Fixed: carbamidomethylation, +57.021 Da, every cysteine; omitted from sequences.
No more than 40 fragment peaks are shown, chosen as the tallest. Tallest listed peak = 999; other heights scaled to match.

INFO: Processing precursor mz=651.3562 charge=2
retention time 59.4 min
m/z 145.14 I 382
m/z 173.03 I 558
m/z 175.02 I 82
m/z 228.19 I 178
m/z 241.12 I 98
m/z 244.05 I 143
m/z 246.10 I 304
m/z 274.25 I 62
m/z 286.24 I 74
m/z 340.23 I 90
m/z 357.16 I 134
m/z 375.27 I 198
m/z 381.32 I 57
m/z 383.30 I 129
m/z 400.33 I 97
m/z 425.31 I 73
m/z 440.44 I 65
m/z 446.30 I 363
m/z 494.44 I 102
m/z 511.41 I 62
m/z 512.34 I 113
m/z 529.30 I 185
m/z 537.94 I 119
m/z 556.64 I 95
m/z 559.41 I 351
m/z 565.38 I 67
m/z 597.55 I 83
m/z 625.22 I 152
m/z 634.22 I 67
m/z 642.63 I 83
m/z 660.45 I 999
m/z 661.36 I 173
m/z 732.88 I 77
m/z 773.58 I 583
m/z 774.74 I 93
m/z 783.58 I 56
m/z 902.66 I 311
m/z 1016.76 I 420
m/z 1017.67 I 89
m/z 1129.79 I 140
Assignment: TALNELTLAEAR [99%]
Chemical formula: C55H96N16O20
Monoisotopic mass: 1300.6987 Da
Intensity explained: 80%
Bond coverage: 10 of 11
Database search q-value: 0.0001
Taxon: Methylorubrum extorquens
Stretches of unproven order: T1-A2
Assignments:
- y6, 660.45
- y7, 773.58
- b2, 173.03
- y9, 1016.76
- a2, 145.14
- y4, 446.30
- y5, 559.41
- y8, 902.66
- y2, 246.10
- y3, 375.27
- b5, 529.30
- y2-18, 228.19
- y6 iso1, 661.36
- y10, 1129.79
- b4-17, 383.30
- b5-17, 512.34
- b4, 400.33
- y7 iso1, 774.74
- y9 iso1, 1017.67
- parent-18^2+, 642.63
- y1, 175.02
- b3, 286.24
- y10^2+, 565.38
- b5-18, 511.41

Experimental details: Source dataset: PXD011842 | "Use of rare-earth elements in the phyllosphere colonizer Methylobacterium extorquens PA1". Species sampled: Methylorubrum extorquens PA1. Recorded for this sample: strain: PA1; material: bacterial cells. Digestion protease: trypsin. Instrument: Orbitrap Fusion (fragmentation by HCD). The fragment scans are low resolution (about ±0.5 m/z).